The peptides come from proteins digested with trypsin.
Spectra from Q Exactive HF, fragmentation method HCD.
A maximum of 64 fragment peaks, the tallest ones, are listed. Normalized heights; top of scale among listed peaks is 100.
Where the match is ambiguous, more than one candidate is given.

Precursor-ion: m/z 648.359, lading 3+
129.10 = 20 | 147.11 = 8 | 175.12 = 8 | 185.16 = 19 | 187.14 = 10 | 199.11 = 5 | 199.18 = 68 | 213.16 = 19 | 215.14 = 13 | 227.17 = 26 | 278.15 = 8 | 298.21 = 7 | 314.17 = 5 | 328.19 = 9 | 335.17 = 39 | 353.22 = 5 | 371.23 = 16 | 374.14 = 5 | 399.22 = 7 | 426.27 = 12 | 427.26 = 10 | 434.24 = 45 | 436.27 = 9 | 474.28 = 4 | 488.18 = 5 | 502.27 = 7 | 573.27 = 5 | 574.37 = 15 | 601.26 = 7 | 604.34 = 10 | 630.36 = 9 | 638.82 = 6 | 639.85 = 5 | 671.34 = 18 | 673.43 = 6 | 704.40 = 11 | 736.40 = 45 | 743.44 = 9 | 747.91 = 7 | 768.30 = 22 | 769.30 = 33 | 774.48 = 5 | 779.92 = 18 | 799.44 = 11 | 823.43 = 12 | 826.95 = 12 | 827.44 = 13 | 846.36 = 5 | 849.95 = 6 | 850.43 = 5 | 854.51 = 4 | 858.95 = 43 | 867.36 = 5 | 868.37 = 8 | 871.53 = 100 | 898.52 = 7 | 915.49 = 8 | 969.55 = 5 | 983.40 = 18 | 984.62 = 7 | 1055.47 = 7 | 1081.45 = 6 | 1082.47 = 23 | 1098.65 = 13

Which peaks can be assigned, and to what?
y1 = 147.11; y5 = 574.37; y6 = 673.43; y7 = 774.48; y8 = 871.53; y8++ = 436.27; y9 = 984.62; y10 = 1098.65; y13++ = 736.40; y14++ = 779.92; y15++ = 823.43; y16++ = 858.95; y17++ = 915.49; b2 = 227.17; b3 = 298.21; y1-H2O = 129.10; y8-NH3 = 854.51; y13-CH4SO++ = 704.40; y14-CH4SO++ = 747.91; y16-CH4SO++ = 826.95; y16-H2O++ = 849.95; y16-NH3++ = 850.43; a2 = 199.18; internal PT = 199.11; internal VSAL = 371.23; internal PEM(+15.99) = 374.14; internal PEM(+15.99)N = 488.18; internal PEM(+15.99)NL = 601.26

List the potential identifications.
IIASSPEM(+15.99)NLPTVSALRK
Match confidence: secure, 99%